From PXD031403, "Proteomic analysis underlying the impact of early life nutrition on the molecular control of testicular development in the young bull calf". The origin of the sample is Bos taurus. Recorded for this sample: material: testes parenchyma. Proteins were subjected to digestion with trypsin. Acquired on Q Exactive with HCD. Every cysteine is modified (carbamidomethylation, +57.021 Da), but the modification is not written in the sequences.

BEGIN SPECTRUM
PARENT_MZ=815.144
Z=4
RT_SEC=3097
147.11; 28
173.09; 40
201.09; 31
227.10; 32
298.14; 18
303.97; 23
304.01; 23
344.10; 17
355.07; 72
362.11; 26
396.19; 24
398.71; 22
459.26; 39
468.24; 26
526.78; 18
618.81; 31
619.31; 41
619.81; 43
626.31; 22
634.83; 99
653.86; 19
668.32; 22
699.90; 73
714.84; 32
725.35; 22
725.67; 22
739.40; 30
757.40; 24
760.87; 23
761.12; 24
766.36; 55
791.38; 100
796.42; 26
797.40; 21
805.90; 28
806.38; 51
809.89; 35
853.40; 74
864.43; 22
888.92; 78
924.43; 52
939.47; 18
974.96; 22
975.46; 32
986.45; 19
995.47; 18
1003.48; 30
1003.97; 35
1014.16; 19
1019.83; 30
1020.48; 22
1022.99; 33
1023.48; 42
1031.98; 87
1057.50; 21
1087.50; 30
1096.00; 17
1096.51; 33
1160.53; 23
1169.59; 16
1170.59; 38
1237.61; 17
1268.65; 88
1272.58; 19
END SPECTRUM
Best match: AEPEAGLTGLGAQGGTAASSPLSGRDDPGSHHEK
Estimated confidence: 90%
Also possible: none
Matched intensity: 42%
Backbone bonds with an ion: 15 of 33
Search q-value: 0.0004
Protein match: LRR binding FLII interacting protein 1 (LRRFIP1, A0A3Q1MHP5)
Location: 708-741
Annotation:
147.11: y1
173.09: a2
201.09: b2
298.14: b3
396.19: y7++
468.24: internal PEAGL
668.32: b7
766.36: y14++
791.38: y7
809.89: y15++
853.40: y16++
888.92: y17++
924.43: y18++
939.47: b10
974.96: y19++
975.46: y19++ iso1
1003.48: y20++
1019.83: y32+++
1022.99: y21-H2O++
1023.48: y21-NH3++
1031.98: y21++
1087.50: y22-NH3++
1096.00: y22++